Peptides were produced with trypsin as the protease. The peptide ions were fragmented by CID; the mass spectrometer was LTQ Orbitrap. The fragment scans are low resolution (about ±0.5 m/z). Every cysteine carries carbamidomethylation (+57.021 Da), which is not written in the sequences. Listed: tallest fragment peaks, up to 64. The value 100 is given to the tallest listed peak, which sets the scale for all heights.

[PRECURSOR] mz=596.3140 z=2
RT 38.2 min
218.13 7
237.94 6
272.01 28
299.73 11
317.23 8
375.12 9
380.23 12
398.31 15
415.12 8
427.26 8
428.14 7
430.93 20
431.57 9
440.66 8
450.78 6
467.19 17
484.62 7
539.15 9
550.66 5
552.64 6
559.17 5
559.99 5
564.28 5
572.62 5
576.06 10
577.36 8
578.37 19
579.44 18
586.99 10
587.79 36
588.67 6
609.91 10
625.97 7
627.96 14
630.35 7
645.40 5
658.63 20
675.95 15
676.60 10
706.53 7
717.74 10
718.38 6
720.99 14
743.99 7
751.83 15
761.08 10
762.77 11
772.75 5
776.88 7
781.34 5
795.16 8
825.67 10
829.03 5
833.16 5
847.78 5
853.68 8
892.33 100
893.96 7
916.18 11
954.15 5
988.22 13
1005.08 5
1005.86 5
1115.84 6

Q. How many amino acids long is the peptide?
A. Peptide length = 10 residues.

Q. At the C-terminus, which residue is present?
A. Lysine, K.

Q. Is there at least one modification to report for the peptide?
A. None to report.

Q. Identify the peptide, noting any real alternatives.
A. {"WIDFAQNIGK": "confident"}

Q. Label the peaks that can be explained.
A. y3 = 317.23; y4 = 430.93; y5 = 559.17; y8 = 892.33; b3 = 415.12; b6 = 761.08; b8 = 988.22; b6-NH3 = 743.99; a2 = 272.01; precursor-H2O++ = 586.99